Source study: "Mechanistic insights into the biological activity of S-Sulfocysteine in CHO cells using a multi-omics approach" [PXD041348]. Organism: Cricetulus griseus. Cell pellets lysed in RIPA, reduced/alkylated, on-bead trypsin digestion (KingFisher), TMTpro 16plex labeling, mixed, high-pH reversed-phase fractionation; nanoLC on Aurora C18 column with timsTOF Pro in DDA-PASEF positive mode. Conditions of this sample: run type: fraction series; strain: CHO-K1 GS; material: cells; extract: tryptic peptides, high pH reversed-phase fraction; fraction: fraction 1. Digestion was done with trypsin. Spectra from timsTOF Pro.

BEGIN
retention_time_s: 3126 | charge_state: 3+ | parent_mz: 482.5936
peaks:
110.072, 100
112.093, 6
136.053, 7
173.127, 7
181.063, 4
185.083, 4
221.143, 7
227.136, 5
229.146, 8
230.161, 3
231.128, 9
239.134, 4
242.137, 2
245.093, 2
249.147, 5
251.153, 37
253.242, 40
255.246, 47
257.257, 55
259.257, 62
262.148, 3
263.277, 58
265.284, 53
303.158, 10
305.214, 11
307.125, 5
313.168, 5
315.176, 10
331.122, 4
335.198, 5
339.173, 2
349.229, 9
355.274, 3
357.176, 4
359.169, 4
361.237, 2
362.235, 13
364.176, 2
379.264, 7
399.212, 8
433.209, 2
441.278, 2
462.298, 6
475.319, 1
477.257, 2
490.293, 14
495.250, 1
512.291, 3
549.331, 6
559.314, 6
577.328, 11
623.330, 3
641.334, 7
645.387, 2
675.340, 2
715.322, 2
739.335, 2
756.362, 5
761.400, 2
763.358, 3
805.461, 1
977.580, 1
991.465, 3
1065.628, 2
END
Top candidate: [+304.2071]-GQSLDELHSR
Estimated probability: 99%
Modifications: a TMTpro tag on the N-terminus
Formula: C54[13C]7H101N17[15N]2O21
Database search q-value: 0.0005
Interpreted peaks: [(110.072, "H immonium"), (262.148, "y2"), (305.214, "whole tag"), (362.235, "b1"), (399.212, "y3"), (462.298, "a2"), (490.293, "b2"), (512.291, "y4"), (549.331, "a3"), (559.314, "b3-H2O"), (577.328, "b3"), (623.330, "y5-H2O"), (641.334, "y5"), (739.335, "y6-NH3"), (756.362, "y6")]